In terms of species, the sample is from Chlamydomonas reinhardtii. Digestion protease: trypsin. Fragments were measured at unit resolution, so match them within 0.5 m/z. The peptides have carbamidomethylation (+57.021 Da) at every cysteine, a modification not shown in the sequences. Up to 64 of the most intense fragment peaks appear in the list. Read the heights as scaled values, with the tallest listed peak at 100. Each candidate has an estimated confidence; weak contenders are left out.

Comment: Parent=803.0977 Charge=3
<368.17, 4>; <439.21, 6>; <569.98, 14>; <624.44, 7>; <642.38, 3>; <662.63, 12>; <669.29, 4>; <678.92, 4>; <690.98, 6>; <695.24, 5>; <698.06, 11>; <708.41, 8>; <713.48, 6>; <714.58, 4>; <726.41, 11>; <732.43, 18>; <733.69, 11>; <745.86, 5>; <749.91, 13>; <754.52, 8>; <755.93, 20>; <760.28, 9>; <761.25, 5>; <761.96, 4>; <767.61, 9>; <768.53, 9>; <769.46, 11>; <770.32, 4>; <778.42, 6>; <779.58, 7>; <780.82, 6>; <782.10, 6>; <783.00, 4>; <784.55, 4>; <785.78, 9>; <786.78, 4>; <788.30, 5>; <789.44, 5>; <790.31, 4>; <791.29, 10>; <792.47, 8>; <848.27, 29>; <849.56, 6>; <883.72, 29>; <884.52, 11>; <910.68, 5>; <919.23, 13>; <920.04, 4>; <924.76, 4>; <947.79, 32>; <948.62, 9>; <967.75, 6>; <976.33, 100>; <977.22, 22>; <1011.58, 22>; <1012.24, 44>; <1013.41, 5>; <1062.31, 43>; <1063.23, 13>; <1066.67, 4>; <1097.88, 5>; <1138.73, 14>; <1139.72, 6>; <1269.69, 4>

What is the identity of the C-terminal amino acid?
That is arginine (R).

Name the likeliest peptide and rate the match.
AAAATAGGAATGAAAGKPQGAAATAAKPR (almost certain, 99%)

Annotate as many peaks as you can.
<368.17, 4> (b5-H2O); <439.21, 6> (b6-H2O); <569.98, 14> (y12++); <624.44, 7> (unknown); <642.38, 3> (b9); <662.63, 12> (y14++); <669.29, 4> (unknown); <678.92, 4> (unknown); <690.98, 6> (unknown); <695.24, 5> (unknown); <698.06, 11> (y15++); <708.41, 8> (y25+++); <713.48, 6> (b10); <714.58, 4> (unknown); <726.41, 11> (unknown); <732.43, 18> (y26+++); <733.69, 11> (y16++); <745.86, 5> (unknown); <749.91, 13> (unknown); <754.52, 8> (unknown); <755.93, 20> (y27+++); <760.28, 9> (unknown); <761.25, 5> (unknown); <761.96, 4> (unknown); <767.61, 9> (b20-H2O++ or y8-H2O); <768.53, 9> (unknown); <769.46, 11> (unknown); <770.32, 4> (unknown); <778.42, 6> (unknown); <779.58, 7> (unknown); <780.82, 6> (unknown); <782.10, 6> (unknown); <783.00, 4> (unknown); <784.55, 4> (unknown); <785.78, 9> (unknown); <786.78, 4> (unknown); <788.30, 5> (unknown); <789.44, 5> (unknown); <790.31, 4> (unknown); <791.29, 10> (unknown); <792.47, 8> (unknown); <848.27, 29> (y19++); <849.56, 6> (unknown); <883.72, 29> (y20++); <884.52, 11> (unknown); <910.68, 5> (unknown); <919.23, 13> (y21++); <920.04, 4> (unknown); <924.76, 4> (unknown); <947.79, 32> (y22++); <948.62, 9> (unknown); <967.75, 6> (unknown); <976.33, 100> (y23++); <977.22, 22> (unknown); <1011.58, 22> (y24++); <1012.24, 44> (unknown); <1013.41, 5> (unknown); <1062.31, 43> (y25++); <1063.23, 13> (unknown); <1066.67, 4> (unknown); <1097.88, 5> (y26++); <1138.73, 14> (y12); <1139.72, 6> (y12 isotope); <1269.69, 4> (b17)

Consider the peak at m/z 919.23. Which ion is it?
The ion y21++ gives the peak at m/z 919.23; it corresponds to the last 21 residues (AATGAAAGKPQGAAATAAKPR), charge 2+.

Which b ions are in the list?
b9, b10 and b17.

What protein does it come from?
Uncharacterized protein (CHLRE_16g682750v5, A0A2K3CUY3), residues 234 to 262.